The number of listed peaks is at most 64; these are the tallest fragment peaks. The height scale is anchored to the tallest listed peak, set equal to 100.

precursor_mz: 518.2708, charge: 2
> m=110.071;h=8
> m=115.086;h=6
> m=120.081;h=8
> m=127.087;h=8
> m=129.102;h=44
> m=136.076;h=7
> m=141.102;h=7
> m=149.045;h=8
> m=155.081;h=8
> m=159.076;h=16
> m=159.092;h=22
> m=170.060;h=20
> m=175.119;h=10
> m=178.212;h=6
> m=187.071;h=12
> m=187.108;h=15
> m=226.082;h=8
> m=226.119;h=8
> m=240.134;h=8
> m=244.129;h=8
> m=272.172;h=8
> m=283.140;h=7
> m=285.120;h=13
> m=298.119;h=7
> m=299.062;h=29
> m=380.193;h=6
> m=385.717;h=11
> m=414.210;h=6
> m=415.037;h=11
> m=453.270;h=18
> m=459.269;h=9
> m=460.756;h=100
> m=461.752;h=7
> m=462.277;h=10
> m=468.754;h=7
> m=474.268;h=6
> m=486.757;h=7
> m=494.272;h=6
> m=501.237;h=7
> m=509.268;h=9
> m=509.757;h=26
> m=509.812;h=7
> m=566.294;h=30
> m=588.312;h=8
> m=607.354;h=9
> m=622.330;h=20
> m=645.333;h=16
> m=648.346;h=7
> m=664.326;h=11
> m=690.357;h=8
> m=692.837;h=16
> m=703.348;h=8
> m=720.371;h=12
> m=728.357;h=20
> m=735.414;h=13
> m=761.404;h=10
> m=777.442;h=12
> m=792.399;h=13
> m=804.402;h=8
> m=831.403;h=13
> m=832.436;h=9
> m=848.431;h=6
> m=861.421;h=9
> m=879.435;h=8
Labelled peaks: 136.076 -> imm Y, 159.076 -> a2, 175.119 -> y1, 187.071 -> b2, 414.210 -> b4, 459.269 -> y4, 460.756 -> y8^2, 509.268 -> precursor-H2O^2, 509.757 -> precursor-NH3^2, 622.330 -> y5, 690.357 -> b6, 761.404 -> y6-NH3, 804.402 -> b7, 832.436 -> y7-NH3, 861.421 -> b8
Candidate sequences:
1. DAARYINGR	very high
Mods: none
Calculated monoisotopic mass: 1034.5257 Da
Precursor error: +1.3 ppm
Share of listed intensity explained: 32%
Measured neutral mass: 1034.527 Da
Stretches of unproven order: A3-R4

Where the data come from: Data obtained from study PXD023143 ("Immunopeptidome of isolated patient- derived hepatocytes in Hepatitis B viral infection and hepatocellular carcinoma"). Species sampled: Homo sapiens. Sample conditions: extract: HLA-I bound peptides (immunoprecipitation). Keep in mind that nobody digested this sample with a protease before measuring it. Instrument = Orbitrap Fusion Lumos; fragmentation = HCD.